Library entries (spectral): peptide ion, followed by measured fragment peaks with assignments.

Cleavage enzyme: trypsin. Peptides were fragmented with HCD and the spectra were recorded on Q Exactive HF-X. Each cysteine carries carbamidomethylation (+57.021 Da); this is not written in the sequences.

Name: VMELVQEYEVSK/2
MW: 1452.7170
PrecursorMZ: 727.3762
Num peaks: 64
120.083 5
129.104 97 y1-H2O
130.089 5 y1-NH3
147.115 11 y1
155.120 18
187.146 5
203.124 40 a2
215.142 7
231.099 11
231.120 22 b2
234.148 9 y2
242.189 19
243.137 5
254.153 5
261.094 10
262.143 7
272.128 7
272.164 10
300.122 5
300.946 6
309.185 10
333.223 5
349.176 6
357.216 17
360.163 28 b3
367.241 5
371.197 16
374.180 7 internal MEL
385.250 25
428.220 9
428.293 5
445.252 4 a4
446.230 100
456.288 7
462.262 5 y4
470.339 9
473.249 10 b4
498.334 11
559.316 8
625.328 9 y5
630.352 4
654.304 5
670.859 16
710.365 4
754.369 9 y6
794.420 4
850.441 12
851.444 20
865.402 10 y7-NH3
882.434 21 y7
894.482 5
895.487 7
981.502 21 y8
997.511 10
998.514 25
1007.568 4
1008.575 11
1067.545 4
1068.540 6
1094.588 9 y9
1097.578 8
1211.613 5
1212.611 28
1223.634 13 y10
ID confidence: confident